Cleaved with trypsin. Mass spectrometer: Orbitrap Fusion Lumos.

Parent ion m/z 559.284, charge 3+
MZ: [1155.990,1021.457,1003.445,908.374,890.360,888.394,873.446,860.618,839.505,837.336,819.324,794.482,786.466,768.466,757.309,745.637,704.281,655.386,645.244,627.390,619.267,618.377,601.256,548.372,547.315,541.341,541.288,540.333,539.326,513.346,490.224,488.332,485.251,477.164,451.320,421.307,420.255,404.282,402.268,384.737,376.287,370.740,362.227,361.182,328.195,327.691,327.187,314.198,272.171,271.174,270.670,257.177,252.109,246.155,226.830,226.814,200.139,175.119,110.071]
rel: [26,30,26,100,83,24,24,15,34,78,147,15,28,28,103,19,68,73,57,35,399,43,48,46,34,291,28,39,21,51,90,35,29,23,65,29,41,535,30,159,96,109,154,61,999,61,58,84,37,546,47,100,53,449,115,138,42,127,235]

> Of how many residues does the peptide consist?
A total of 11 residues.

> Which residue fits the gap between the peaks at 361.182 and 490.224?
The match is glutamate (E): gap 129.042, residue mass 129.043.

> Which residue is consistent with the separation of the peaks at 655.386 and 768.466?
Observed difference: 113.080. Matching residue: leucine or isoleucine (L/I). Residue mass: 113.084.

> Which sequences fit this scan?
1) [TMTpro]-VHNLAW[Dioxidation]EEDAR, probability 90%

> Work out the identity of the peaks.
110.071: immonium H, 175.119: y1, 246.155: y2, 252.109: int(HN), 271.174: b2^2, 328.195: b3^2, 361.182: y3, 376.287: a1, 384.737: b4^2, 404.282: b1, 420.255: b5^2, 477.164: int(W[Dioxidation]EE), 490.224: y4, 513.346: a2, 541.341: b2, 601.256: y5-H2O, 619.267: y5, 627.390: a3, 655.386: b3, 768.466: b4, 819.324: y6-H2O, 837.336: y6, 839.505: b5, 890.360: y7-H2O, 908.374: y7, 1003.445: y8-H2O, 1021.457: y8

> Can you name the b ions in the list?
b1, b2, b3, b4 and b5.

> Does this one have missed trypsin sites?
No.